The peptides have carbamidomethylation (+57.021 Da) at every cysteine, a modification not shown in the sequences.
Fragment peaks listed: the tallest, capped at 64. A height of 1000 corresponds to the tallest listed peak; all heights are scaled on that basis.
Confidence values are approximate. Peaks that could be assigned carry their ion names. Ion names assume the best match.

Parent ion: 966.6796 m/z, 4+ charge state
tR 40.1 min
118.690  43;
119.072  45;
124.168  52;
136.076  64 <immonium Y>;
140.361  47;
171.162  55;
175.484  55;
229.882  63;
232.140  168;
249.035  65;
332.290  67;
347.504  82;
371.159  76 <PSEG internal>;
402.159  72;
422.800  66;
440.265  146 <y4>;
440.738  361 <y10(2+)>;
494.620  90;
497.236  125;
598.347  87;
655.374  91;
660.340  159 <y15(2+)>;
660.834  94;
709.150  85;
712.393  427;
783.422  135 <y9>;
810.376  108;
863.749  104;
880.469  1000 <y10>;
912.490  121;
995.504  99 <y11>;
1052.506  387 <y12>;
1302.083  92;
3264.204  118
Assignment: (+43.01)-SRNSAYTELGDSCVDMETDPSEGPGLGDPAGGGTPPAR - 0.60; else something else - 0.40

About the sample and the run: Origin (species): Homo sapiens. Fragmentation was carried out by HCD.